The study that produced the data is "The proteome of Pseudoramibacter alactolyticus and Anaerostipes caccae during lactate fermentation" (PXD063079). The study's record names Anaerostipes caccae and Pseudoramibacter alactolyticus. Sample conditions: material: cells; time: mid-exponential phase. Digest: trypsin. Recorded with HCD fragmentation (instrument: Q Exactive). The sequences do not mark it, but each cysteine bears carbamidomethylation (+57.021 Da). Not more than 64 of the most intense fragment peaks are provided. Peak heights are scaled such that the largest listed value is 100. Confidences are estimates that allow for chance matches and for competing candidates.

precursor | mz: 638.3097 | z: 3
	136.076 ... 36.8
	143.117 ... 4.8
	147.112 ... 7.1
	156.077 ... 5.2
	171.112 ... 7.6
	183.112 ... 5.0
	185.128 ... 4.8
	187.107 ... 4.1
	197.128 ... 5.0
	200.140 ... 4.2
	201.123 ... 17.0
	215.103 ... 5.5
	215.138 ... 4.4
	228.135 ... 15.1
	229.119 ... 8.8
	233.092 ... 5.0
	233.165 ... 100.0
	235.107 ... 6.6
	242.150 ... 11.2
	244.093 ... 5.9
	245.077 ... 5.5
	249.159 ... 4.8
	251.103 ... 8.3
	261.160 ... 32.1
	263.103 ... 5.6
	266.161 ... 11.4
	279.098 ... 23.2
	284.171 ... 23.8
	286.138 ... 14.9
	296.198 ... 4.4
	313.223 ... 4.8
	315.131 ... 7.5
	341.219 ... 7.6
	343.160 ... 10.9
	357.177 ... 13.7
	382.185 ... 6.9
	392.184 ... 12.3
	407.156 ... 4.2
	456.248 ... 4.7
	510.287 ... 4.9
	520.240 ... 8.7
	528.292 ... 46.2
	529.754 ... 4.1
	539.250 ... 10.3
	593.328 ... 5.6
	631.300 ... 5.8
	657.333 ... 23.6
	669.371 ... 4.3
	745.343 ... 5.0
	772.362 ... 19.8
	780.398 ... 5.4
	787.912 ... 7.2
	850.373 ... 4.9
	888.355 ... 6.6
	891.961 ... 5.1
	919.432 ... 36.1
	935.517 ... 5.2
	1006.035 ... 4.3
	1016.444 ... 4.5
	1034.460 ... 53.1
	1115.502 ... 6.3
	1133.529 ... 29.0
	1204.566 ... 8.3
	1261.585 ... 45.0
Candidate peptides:
1) FLYDIGAVDFDEPFHK 0.99
Precursor error: +1.5 ppm; Matched intensity: 83%; Backbone bonds with an ion: 12 of 15; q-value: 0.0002; Order not shown by the fragments: F1-L2, Y3-D4, P13-F14
Peak identities:
	136.076 ... 36.8 imm. Y
	143.117 ... 4.8 internal IG-CO
	147.112 ... 7.1 y1
	156.077 ... 5.2 n/a
	171.112 ... 7.6 internal IG
	183.112 ... 5.0 n/a
	185.128 ... 4.8 n/a
	187.107 ... 4.1 internal VD-CO
	197.128 ... 5.0 n/a
	200.140 ... 4.2 n/a
	201.123 ... 17.0 internal DI-CO
	215.103 ... 5.5 internal VD
	215.138 ... 4.4 n/a
	228.135 ... 15.1 internal GAV
	229.119 ... 8.8 internal DI
	233.092 ... 5.0 n/a
	233.165 ... 100.0 a2
	235.107 ... 6.6 internal DF-CO
	242.150 ... 11.2 internal IGA
	244.093 ... 5.9 n/a
	245.077 ... 5.5 internal DE
	249.159 ... 4.8 n/a
	251.103 ... 8.3 internal YD-CO
	261.160 ... 32.1 b2
	263.103 ... 5.6 internal DF
	266.161 ... 11.4 y2-H2O
	279.098 ... 23.2 internal YD
	284.171 ... 23.8 y2
	286.138 ... 14.9 internal DIG
	296.198 ... 4.4 n/a
	313.223 ... 4.8 n/a
	315.131 ... 7.5 n/a
	341.219 ... 7.6 internal IGAV
	343.160 ... 10.9 internal GAVD
	357.177 ... 13.7 internal DIGA
	382.185 ... 6.9 internal PFH
	392.184 ... 12.3 internal LYD
	407.156 ... 4.2 n/a
	456.248 ... 4.7 n/a
	510.287 ... 4.9 n/a
	520.240 ... 8.7 n/a
	528.292 ... 46.2 y4
	529.754 ... 4.1 n/a
	539.250 ... 10.3 b4
	593.328 ... 5.6 n/a
	631.300 ... 5.8 y11++
	657.333 ... 23.6 y5
	669.371 ... 4.3 n/a
	745.343 ... 5.0 n/a
	772.362 ... 19.8 y6
	780.398 ... 5.4 b7
	787.912 ... 7.2 n/a
	850.373 ... 4.9 n/a
	888.355 ... 6.6 n/a
	891.961 ... 5.1 n/a
	919.432 ... 36.1 y7
	935.517 ... 5.2 n/a
	1006.035 ... 4.3 n/a
	1016.444 ... 4.5 y8-H2O
	1034.460 ... 53.1 y8
	1115.502 ... 6.3 n/a
	1133.529 ... 29.0 y9
	1204.566 ... 8.3 y10
	1261.585 ... 45.0 y11